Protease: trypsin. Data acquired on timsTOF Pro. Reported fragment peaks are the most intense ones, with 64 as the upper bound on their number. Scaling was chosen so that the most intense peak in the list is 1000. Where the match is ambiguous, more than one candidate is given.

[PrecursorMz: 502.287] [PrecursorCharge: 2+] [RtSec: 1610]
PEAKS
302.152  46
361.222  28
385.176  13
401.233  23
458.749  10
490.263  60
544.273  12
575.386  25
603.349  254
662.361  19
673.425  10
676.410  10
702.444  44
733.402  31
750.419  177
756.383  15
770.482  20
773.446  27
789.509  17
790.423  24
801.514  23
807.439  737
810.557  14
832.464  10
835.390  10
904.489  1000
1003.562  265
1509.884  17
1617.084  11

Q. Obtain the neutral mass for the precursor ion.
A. The value is 1002.559 Da, the product of (m/z − 1.00728) and 2.

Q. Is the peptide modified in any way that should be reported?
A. Modifications to report: none.

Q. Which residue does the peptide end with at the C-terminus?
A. Arginine, symbol R.

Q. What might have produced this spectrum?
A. VPGFLESVR
Chance of being right: 99%

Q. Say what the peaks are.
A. 302.152 [PGF internal], 361.222 [y3], 490.263 [y4], 603.349 [y5], 750.419 [y6], 790.423 [y7-NH3], 807.439 [y7], 904.489 [y8], 1003.562 [precursor]

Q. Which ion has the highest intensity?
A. m/z 904.489 is due to y8, that is, the last 8 residues (PGFLESVR), charge 1+.

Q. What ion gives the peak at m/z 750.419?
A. The peak at m/z 750.419 is the ion y6, which here means the last 6 residues (FLESVR), charge 1+.

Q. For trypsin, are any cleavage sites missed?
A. It has none.